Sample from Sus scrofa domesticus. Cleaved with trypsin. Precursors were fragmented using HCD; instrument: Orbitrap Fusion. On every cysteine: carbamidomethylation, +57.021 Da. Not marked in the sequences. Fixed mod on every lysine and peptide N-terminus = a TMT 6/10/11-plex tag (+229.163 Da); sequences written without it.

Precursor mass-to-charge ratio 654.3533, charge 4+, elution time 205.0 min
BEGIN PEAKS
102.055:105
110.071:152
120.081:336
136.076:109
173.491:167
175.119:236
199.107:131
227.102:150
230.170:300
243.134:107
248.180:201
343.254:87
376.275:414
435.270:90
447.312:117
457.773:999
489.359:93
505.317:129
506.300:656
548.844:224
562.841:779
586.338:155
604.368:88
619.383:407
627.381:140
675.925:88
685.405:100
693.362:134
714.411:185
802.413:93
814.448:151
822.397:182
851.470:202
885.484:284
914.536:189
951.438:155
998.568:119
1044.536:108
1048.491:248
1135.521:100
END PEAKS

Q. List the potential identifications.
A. RPAFVNPLILESPEEEELFR, 90%

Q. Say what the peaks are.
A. 102.055 imm E, 120.081 imm F, 175.119 y1, 199.107 int. PE-CO, 227.102 int. PE, 230.170 whole tag, 243.134 int. LE, 435.270 y3, 457.773 b6++, 506.300 b7++, 562.841 b8++, 619.383 b9++, 675.925 b10++, 693.362 y5, 802.413 y13++, 822.397 y6, 914.536 b6, 951.438 y7, 1048.491 y8, 1135.521 y9

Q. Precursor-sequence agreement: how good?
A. Theoretical m/z = 654.3574, thus error = -6.3 ppm.